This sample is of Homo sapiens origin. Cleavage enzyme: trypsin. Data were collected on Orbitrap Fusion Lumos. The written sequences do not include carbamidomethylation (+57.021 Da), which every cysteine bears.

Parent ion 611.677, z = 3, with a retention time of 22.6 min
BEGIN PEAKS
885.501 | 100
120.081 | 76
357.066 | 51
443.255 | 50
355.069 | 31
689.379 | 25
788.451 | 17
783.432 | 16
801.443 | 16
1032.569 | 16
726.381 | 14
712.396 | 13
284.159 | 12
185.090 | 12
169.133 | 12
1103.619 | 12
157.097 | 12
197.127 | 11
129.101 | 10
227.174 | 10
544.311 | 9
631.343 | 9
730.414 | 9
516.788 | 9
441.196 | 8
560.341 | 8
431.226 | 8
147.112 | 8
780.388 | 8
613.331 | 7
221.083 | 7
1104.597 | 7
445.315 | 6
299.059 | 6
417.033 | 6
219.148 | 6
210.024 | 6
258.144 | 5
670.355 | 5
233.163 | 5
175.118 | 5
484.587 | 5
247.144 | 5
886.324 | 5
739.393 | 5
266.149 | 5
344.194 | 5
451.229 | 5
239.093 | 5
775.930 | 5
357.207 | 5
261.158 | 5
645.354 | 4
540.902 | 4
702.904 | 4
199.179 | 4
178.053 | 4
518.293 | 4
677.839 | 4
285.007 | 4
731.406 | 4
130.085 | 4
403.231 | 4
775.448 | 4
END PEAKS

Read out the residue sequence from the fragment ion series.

From precursor m/z 611.677 and charge 3+, the neutral mass comes to 1832.009 Da.

y series, read from the C-terminus, starting from water plus a proton (19.018):
y1 147.112: +128.094 = K
y ion 445.315: +298.203 = a gap of unknown composition
y ion 560.341: +115.026 = D
y ion 689.379: +129.038 = E
y ion 788.451: +99.072 = V
y ion 885.501: +97.050 = P
y ion 1032.569: +147.068 = F
y ion 1103.619: +71.050 = A
Taking the last y ion from MH+ leaves 729.40 = a gap of unknown composition

From a start of one proton (1.007), the b ions read from the N-terminal end:
b2 185.090: +184.083 = a mass that would fit P + S
b3 284.159: +99.069 = V
b4 431.226: +147.067 = F
b5 544.311: +113.085 = L/I
b6 631.343: +87.032 = S
b7 730.414: +99.071 = V
b8 801.443: +71.029 = A

These singly charged ions give only part of the sequence: [184.083 Da]VFLSVAFPVED[298.203 Da]K. Each L may be isoleucine.

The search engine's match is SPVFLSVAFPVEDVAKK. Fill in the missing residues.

SP weighs 184.085, for the gap of 184.083.
VAK weighs 298.200, for the gap of 298.203.
The peptide's calculated mass is 1832.008 Da.

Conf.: very strong
Peak identities: 147.112 (y1), 445.315 (y4), 560.341 (y5), 689.379 (y6), 788.451 (y7), 885.501 (y8), 443.255 (y8^2), 1032.569 (y9), 516.788 (y9^2), 1103.619 (y10), 645.354 (y12^2), 775.448 (y14^2), 185.090 (b2), 284.159 (b3), 431.226 (b4), 544.311 (b5), 631.343 (b6), 730.414 (b7), 801.443 (b8), 129.101 (y1-H2O), 130.085 (y1-NH3), 266.149 (b3-H2O), 613.331 (b6-H2O), 712.396 (b7-H2O), 783.432 (b8-H2O), 157.097 (a2), 403.231 (a4), 169.133 (int. PV-CO), 197.127 (int. PV), 219.148 (int. VF-CO), 233.163 (int. FL-CO), 247.144 (int. VF), 258.144 (int. SVA), 261.158 (int. FL), 344.194 (int. PVF), 441.196 (int. PVED), 120.081 (Imm-F)